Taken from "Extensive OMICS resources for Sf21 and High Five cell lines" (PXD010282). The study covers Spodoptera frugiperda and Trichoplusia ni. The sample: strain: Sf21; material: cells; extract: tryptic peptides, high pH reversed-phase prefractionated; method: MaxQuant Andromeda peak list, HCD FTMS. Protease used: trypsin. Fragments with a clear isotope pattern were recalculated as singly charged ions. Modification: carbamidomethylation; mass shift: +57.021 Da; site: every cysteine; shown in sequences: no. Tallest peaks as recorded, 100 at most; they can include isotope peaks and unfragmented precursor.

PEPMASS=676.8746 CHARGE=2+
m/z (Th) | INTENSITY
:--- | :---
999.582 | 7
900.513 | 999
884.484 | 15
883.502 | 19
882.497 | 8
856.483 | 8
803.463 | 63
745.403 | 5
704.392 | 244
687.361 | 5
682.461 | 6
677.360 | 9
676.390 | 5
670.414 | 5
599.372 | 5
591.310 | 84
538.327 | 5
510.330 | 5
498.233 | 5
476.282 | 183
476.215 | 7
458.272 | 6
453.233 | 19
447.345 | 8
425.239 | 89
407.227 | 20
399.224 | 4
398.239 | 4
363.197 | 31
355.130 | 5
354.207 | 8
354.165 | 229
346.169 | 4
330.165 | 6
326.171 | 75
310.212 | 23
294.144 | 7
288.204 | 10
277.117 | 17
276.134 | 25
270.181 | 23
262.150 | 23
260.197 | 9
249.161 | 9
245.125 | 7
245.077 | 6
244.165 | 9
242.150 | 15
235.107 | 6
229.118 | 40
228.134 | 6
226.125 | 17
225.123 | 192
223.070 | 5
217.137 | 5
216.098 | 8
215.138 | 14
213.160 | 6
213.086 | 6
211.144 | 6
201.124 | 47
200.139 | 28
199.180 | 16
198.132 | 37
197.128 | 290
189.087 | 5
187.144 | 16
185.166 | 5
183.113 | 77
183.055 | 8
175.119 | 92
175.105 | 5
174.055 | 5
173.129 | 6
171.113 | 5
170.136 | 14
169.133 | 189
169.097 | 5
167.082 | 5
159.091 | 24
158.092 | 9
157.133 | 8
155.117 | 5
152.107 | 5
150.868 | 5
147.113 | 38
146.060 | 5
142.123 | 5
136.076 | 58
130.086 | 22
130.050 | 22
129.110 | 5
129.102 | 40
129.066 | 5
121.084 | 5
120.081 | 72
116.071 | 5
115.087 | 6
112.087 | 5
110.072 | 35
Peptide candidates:
1. [-17.0265]-QLEVPVLDLTSR [99%]
Elemental formula: C60H101N15O20
Mass error: -0.1 ppm
Intensity explained: 73%
Cleavages seen: 10 of 11
Observed mass: 1351.735 Da
Residues whose order the peaks leave open: Q1-L2
Fragment annotation: 175.119 -> y1; 262.150 -> y2; 363.197 -> y3; 476.282 -> y4; 591.310 -> y5; 704.392 -> y6; 803.463 -> y7; 900.513 -> y8; 999.582 -> y9; 225.123 -> b2; 354.165 -> b3; 453.233 -> b4; 158.092 -> y1-NH3; 245.125 -> y2-NH3; 346.169 -> y3-NH3; 458.272 -> y4-H2O; 687.361 -> y6-NH3; 882.497 -> y8-H2O; 197.128 -> a2; 326.171 -> a3; 425.239 -> a4; 185.166 -> int(VL-CO); 187.144 -> int(LT-CO); 189.087 -> int(TS); 201.124 -> int(EV-CO); 213.160 -> int(VL); 215.138 -> int(LT); 229.118 -> int(EV); 310.212 -> int(PVL); 330.165 -> int(DLT); 112.087 -> R-NH3 immonium; 198.132 -> a2 isotope; 226.125 -> b2 isotope